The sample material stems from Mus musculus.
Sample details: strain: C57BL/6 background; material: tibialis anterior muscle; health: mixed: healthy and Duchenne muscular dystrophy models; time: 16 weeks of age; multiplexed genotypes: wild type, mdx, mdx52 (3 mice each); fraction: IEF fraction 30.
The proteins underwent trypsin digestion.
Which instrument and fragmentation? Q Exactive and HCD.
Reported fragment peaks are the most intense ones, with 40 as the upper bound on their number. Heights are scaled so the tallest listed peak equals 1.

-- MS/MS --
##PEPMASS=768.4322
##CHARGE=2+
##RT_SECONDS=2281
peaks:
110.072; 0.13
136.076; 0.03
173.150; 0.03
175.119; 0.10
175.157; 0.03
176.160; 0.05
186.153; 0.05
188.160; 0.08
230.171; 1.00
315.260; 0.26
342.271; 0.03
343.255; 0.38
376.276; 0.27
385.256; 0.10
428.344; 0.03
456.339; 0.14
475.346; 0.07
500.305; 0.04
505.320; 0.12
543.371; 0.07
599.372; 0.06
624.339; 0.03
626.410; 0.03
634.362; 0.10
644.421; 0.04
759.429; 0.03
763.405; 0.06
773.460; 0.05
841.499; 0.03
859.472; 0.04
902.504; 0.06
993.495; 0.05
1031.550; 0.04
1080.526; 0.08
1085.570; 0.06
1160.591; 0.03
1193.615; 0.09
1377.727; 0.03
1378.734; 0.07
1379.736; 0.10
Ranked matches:
1) [TMT6plex]-ILSTEEEEK[TMT6plex] [near certain]
Mods: a TMT 6/10/11-plex tag on the N-terminus and a TMT 6/10/11-plex tag on K9 | Theoretical neutral mass: 1534.8496 Da | Precursor mass error: +0.2 ppm | Share of listed intensity explained: 72% | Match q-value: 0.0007 | Species: Mus musculus | Observed mass: 1534.850 Da
Assigned peaks: 230.171 = whole tag; 315.260 = a1+; 343.255 = b1+; 376.276 = y1+; 428.344 = a2+; 456.339 = b2+; 505.320 = y2+; 543.371 = b3+; 626.410 = b4-H2O+; 634.362 = y3+; 644.421 = b4+; 759.429 = p-H2O++; 763.405 = y4+; 773.460 = b5+; 902.504 = b6+; 993.495 = y6+; 1031.550 = b7+; 1080.526 = y7+; 1160.591 = b8+; 1193.615 = y8+